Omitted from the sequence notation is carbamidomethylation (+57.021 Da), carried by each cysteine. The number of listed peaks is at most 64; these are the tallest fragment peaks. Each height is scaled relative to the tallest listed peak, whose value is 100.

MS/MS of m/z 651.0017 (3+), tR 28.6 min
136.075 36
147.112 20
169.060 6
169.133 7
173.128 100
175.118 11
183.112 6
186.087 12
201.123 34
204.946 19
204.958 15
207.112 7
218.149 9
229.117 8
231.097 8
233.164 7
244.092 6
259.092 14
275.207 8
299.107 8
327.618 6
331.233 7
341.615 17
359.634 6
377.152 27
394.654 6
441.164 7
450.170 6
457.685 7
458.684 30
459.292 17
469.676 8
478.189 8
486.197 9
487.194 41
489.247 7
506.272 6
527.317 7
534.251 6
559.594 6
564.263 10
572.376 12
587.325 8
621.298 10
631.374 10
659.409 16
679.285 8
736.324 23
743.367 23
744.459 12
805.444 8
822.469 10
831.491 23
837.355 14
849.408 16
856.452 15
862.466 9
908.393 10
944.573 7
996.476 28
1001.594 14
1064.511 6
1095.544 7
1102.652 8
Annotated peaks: {"175.118": "y1 +R", "506.272": "y3 +W(+31.99)I", "621.298": "y4 +D", "736.324": "y5 +D", "849.408": "y6 +I", "996.476": "y7 +F", "1095.544": "y8 +V", "743.367": "b7", "856.452": "b8 +I", "489.247": "y3-NH3"}
Assignment: KVQSDGQIVFIDDW(+31.99)IR
Confidence: 0.85
Other possibilities: other (prob. 0.15)
Modifications: dioxidation on W14
Calculated mass: 1949.9847 Da
Explained intensity: 17%
Backbone bonds with an ion: 8 of 15
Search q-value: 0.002
Protein's organism: Mus musculus

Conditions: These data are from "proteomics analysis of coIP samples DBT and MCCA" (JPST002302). Organism: Mus musculus. Experimental condition: treatment: anti-MCCA antibody pull-down. Digestion was done with trypsin. Mass spectrometer Q Exactive, fragmentation HCD.